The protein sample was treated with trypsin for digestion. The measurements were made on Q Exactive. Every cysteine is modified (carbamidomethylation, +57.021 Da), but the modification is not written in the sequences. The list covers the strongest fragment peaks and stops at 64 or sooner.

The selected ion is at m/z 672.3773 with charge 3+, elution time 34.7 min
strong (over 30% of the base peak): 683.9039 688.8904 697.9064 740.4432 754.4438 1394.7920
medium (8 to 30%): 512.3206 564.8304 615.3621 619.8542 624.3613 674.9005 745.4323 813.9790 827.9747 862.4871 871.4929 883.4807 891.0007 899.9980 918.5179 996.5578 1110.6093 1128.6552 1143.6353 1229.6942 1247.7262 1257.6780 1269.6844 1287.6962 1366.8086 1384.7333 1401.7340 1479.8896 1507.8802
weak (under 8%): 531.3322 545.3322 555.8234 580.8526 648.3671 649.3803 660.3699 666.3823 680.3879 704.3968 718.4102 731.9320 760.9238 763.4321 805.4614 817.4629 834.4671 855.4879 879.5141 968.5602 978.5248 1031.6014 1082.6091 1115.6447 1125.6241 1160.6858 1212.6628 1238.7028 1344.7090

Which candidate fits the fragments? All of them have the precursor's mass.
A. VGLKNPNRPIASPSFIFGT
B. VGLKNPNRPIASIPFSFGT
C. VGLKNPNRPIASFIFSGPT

Chosen: C (VGLKNPNRPIASFIFSGPT). Matching b and y ions: 7 for A, 7 for B and 14 for C.

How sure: near certain, 99%
Peaks accounted for: b5 512.3206 | b10^2 545.3322 | b11^2 580.8526 | b12-H2O^2 615.3621 | b12^2 624.3613 | int PNRPIA 649.3803 | p-H2O^3 666.3823 | b13-H2O^2 688.8904 | b13^2 697.9064 | b14-H2O^2 745.4323 | b14^2 754.4438 | b15^2 827.9747 | b8-NH3 862.4871 | b16^2 871.4929 | b8 879.5141 | b17-H2O^2 891.0007 | b17^2 899.9980 | b11 1160.6858 | b12 1247.7262 | b13 1394.7920 | a14 1479.8896 | b14 1507.8802